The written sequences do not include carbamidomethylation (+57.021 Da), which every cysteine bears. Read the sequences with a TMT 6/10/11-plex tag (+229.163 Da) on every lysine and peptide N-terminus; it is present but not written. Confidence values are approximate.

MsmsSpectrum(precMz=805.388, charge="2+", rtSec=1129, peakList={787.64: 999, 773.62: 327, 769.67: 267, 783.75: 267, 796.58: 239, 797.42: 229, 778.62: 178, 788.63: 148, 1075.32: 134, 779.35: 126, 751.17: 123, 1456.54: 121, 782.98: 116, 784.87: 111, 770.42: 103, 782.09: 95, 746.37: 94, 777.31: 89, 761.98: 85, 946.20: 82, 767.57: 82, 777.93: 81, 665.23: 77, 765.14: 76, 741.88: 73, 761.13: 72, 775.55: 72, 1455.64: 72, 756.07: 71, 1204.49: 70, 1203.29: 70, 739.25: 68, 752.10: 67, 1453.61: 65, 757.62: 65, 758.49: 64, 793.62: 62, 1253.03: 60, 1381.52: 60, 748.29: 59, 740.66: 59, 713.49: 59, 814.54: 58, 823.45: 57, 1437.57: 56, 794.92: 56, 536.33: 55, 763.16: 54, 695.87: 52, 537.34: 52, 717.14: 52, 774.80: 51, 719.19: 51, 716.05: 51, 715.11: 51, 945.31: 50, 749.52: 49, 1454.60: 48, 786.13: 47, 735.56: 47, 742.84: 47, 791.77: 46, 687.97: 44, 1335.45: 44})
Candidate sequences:
1. GAQTQTEEEMTR (90%)
Chemical formula: C61[13C]4H109N18[15N]O26S
Share of listed intensity explained: 7%
Backbone bonds with an ion: 2 of 11
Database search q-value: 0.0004
Species: Homo sapiens
Measured neutral mass: 1608.761 Da
Order not shown by the fragments: G1-E7, E9-R12
Matched peaks: y4 (536.33); y5 (665.23); y6-NH3 (777.31); precursor-H2O^2 (796.58)

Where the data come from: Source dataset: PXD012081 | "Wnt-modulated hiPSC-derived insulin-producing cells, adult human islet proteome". organism=Homo sapiens. Recorded for this sample: run type: fraction series; material: hiPSC-derived pancreatic endocrine cells and adult pancreatic islets (mixed in TMT pool); extract: basic pH reversed-phase peptide fraction. The proteins underwent trypsin digestion. Peptides were fragmented with CID and the spectra were recorded on Orbitrap Fusion. Fragment m/z values are accurate only to about 0.5.